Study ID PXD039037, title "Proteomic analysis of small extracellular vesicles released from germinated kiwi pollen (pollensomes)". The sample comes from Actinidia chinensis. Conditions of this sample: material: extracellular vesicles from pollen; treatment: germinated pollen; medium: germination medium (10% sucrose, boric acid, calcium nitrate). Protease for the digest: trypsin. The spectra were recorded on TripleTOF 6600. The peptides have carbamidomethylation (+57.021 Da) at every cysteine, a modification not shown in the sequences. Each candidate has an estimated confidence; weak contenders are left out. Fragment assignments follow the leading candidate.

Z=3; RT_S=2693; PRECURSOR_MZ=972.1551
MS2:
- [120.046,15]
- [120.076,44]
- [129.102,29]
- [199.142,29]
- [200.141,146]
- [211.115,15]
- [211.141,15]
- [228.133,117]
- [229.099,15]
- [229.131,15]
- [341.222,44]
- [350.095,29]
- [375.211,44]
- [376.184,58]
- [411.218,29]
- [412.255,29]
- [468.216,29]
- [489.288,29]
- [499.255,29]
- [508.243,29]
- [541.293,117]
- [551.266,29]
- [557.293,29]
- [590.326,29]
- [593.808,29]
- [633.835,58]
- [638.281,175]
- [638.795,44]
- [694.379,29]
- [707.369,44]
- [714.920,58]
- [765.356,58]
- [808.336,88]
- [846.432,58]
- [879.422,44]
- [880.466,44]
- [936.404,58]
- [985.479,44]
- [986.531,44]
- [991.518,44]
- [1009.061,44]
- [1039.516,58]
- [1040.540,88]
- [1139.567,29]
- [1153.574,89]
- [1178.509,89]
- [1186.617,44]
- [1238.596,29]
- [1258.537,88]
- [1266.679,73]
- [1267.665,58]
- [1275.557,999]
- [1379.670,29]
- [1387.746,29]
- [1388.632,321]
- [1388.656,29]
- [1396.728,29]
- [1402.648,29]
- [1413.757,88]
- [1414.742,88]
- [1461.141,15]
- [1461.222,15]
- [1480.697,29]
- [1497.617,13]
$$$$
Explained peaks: 808.336 (y7+) | 936.404 (y8+) | 1178.509 (y10+) | 1275.557 (y11+) | 638.281 (y11++) | 1388.632 (y12+) | 228.133 (b2+) | 341.222 (b3+) | 412.255 (b4+) | 541.293 (b5+) | 1153.574 (b11+) | 1266.679 (b12+) | 1413.757 (b13+) | 1258.537 (y11-NH3+) | 1396.728 (b13-NH3+) | 200.141 (a2+) | 468.216 (internal PNQQ)
Proposed peptides:
* NILAEINEAANLFILPNQQNSESSER | fairly confident
PTMs: none
Formula: C124H200N36O45
Calculated mass: 2913.4468 Da
Mass error: -1.2 ppm
Share of listed intensity explained: 60%
Backbone bonds with an ion: 12 of 25
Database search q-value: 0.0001